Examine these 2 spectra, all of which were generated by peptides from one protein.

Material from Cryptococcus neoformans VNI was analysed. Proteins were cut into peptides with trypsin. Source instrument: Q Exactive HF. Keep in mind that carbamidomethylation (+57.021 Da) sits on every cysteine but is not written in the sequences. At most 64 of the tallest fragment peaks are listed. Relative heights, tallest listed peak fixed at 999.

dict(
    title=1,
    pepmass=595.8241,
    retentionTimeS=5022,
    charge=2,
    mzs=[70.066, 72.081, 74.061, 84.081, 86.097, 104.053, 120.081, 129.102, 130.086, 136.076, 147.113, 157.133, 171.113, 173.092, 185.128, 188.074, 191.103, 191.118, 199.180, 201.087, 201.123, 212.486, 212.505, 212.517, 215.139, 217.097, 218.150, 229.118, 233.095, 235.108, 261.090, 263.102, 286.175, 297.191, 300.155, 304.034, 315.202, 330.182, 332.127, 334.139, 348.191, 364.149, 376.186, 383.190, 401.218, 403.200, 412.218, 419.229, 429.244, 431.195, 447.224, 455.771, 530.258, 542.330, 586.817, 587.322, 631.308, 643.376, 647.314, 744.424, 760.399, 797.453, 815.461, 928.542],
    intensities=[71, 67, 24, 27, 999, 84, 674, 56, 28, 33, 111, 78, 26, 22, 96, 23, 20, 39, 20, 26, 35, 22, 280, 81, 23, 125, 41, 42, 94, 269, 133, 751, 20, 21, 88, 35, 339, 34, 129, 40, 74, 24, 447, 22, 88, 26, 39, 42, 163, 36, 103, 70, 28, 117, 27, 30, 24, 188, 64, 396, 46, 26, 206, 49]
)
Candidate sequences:
1) FDLATTLNPAK (99%)
Fragment matches:
  86.097 L/I immonium
  263.102 b2
  120.081 F immonium
  376.186 b3
  744.424 y7
  315.202 y3
  235.108 a2
  815.461 y8
  643.376 y6
  429.244 y4
  542.330 y5
  147.113 y1
  447.224 b4
  185.128 int(LA)
  300.155 int(DLA)
  157.133 int(LA-CO)
  348.191 a3
  70.066 P immonium
  455.771 y9-H2O²⁺
  129.102 y1-H2O
  928.542 y9
  229.118 int(DL)
  419.229 a4
  218.150 y2
  412.218 y4-NH3
  201.123 y2-NH3
  587.322 p-H2O²⁺+i
  530.258 b5-H2O
  130.086 y1-NH3
  586.817 p-H2O²⁺
  84.081 K-NH3 immonium
  797.453 y8-H2O
  74.061 T immonium
  631.308 b6-H2O
  215.139 int(TL)
  173.092 int(AT)
  297.191 y3-H2O
  286.175 int(LAT)

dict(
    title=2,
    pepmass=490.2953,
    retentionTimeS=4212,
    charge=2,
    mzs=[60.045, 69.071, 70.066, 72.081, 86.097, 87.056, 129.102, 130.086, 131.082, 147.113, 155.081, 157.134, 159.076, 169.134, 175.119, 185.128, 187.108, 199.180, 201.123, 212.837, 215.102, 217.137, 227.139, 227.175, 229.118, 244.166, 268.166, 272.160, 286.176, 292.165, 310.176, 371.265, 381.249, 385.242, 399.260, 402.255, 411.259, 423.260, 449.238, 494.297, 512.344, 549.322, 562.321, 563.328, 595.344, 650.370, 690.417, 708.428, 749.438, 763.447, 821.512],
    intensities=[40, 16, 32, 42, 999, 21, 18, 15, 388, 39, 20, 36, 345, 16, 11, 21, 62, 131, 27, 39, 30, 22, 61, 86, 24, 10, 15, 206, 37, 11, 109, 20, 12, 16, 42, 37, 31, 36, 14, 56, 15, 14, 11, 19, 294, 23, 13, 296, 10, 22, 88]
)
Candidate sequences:
1) SAILTAIYK (99%)
Fragment matches:
  86.097 L/I immonium
  131.082 a2
  159.076 b2
  708.428 y6
  595.344 y5
  272.160 b3
  199.180 int(IL-CO)
  310.176 y2
  821.512 y7
  227.175 int(IL)
  494.297 y4
  399.260 int(AILT)
  60.045 a1
  147.113 y1
  402.255 y7-H2O²⁺
  286.176 int(LTA)
  157.134 int(AI-CO)
  423.260 y3
  411.259 y7²⁺
  185.128 int(AI)
  129.102 y1-H2O
  385.242 b4
  130.086 y1-NH3
  268.166 int(LTA-H2O)
  449.238 int(TAIY)
  690.417 y6-H2O
  292.165 y2-H2O
  244.166 a3

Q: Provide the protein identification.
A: Voltage-dependent anion channel protein 2 (CNAG_02974, J9VHP1).

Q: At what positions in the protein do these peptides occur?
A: FDLATTLNPAK (99-109), SAILTAIYK (113-121).

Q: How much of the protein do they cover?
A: Covered: 20 of 292 residues = 7%.